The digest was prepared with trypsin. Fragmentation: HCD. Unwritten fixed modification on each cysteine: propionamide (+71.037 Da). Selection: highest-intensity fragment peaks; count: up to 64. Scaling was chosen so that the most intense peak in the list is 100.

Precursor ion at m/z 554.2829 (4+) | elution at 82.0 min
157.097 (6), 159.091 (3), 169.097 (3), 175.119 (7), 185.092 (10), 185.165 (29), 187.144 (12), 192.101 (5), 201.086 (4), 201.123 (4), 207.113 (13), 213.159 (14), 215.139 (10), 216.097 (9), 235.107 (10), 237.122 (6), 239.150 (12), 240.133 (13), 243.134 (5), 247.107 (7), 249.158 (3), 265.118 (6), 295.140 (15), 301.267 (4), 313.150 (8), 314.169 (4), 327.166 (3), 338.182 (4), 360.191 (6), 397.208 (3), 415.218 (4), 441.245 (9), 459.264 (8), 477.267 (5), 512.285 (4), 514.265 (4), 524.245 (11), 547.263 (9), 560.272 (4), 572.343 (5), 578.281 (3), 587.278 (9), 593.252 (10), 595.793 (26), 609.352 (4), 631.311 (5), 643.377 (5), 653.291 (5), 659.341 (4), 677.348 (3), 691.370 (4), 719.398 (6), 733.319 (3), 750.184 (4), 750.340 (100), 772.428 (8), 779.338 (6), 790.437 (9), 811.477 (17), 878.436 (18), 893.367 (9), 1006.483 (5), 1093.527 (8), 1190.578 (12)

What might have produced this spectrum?
LVYTIEAYAPSQKPEGERY (very strong, 99%)

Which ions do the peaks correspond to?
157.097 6 internal-PS-CO
159.091 3 unknown
169.097 3 internal-AP
175.119 7 unknown
185.092 10 internal-PS
185.165 29 a(2)
187.144 12 internal-TI-CO
192.101 5 unknown
201.086 4 internal-EA
201.123 4 unknown
207.113 13 internal-AY-CO
213.159 14 b(2)
215.139 10 internal-TI
216.097 9 internal-SQ
235.107 10 internal-AY
237.122 6 internal-YT-CO
239.150 12 unknown
240.133 13 unknown
243.134 5 internal-IE
247.107 7 internal-YT-H2O
249.158 3 unknown
265.118 6 internal-YT
295.140 15 internal-PSQ-H2O
301.267 4 unknown
313.150 8 internal-PSQ
314.169 4 internal-IEA
327.166 3 unknown
338.182 4 y(2)
360.191 6 unknown
397.208 3 unknown
415.218 4 internal-TIEA
441.245 9 internal-PSQK
459.264 8 b(4)-H2O
477.267 5 b(4)
512.285 4 unknown
514.265 4 unknown
524.245 11 y(4)
547.263 9 y(9) 2+
560.272 4 unknown
572.343 5 b(5)-H2O
578.281 3 unknown
587.278 9 y(10)-NH3 2+
593.252 10 unknown
595.793 26 y(10) 2+
609.352 4 unknown
631.311 5 y(11) 2+
643.377 5 unknown
653.291 5 y(5)
659.341 4 unknown
677.348 3 unknown
691.370 4 unknown
719.398 6 b(6)
733.319 3 y(6)-NH3
750.184 4 unknown
750.340 100 y(6)
772.428 8 b(7)-H2O
779.338 6 unknown
790.437 9 b(7)
811.477 17 unknown
878.436 18 y(7)
893.367 9 unknown
1006.483 5 unknown
1093.527 8 y(9)
1190.578 12 y(10)

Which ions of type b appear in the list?
b2, b4, b6 and b7.

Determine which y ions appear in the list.
y2, y4, y5, y6, y7, y9, y10 and y11.